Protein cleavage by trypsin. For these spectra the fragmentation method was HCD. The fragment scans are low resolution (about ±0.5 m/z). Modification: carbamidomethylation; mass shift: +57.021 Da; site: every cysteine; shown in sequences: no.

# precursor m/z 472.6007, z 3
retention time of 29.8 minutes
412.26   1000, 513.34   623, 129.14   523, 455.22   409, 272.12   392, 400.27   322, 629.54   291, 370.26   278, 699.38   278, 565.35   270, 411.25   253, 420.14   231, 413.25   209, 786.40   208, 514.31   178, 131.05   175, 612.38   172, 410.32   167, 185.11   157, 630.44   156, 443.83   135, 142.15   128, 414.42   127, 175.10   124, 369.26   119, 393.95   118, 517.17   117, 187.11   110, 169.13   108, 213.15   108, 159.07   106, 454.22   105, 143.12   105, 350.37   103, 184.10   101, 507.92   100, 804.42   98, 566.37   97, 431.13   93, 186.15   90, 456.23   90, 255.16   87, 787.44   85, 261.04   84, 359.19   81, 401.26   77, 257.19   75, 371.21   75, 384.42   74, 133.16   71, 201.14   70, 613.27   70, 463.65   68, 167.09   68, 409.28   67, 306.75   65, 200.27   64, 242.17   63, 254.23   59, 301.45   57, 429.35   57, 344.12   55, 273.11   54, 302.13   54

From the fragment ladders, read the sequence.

Charge 3+ and m/z 472.6007 put the neutral mass of the precursor at 1414.780 Da.

y ladder, read from the C-terminal end, beginning with water plus a proton (19.018):
y1 175.10: +156.08 = R
y2 272.12: +97.02 = P
y3 400.27: +128.15 = K/Q
y4 513.34: +113.07 = L/I
y5 612.38: +99.04 = V
y6 699.38: +87.00 = S
y7 786.40: +87.02 = S
End of the y ladder to MH+: 629.39 = a gap (residues unknown)

Stepping through the b ions from the N-terminus, beginning from a proton (1.007):
b2 159.07: +158.06 = a gap that fits A + S, or G + T (order open)
b(n) 517.17: +358.10 = a gap (residues unknown)
b(n) 804.42: +287.25 = a gap that fits M + R, or T + W (order open)

Given the precursor mass, the b ion at 517.17 and the y ion at 786.40 break bonds that are 113.22 apart: L/I

These steps get as far as <gap 158.06><gap 358.10>LSSVL(K/Q)PR, leaving the gaps open. L = Leu or Ile.

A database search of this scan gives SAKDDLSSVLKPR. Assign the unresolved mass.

SA accounts for the 158.06 gap (calc. 158.069).
KDD accounts for the 358.10 gap (calc. 358.149).
The whole peptide comes to 1414.778 Da, against 1414.780 measured.

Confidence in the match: 0.99
Explained peaks: 175.10 = y1 +R, 272.12 = y2 +P, 400.27 = y3 +K, 513.34 = y4 +L, 612.38 = y5 +V, 699.38 = y6 +S, 786.40 = y7 +S, 507.92 = y9++ +DL, 565.35 = y10++ +D, 629.54 = y11++ +K, 159.07 = b2 +SA, 517.17 = b5 +KDD, 359.19 = b7++ +LS, 804.42 = b8 +S, 254.23 = y2-H2O, 255.16 = y2-NH3, 131.05 = a2, 350.37 = y6++ or b7-H2O++, 393.95 = y7++ or b8-H2O++, 401.26 = y3 isotope, 514.31 = y4 isotope, 787.44 = y7 isotope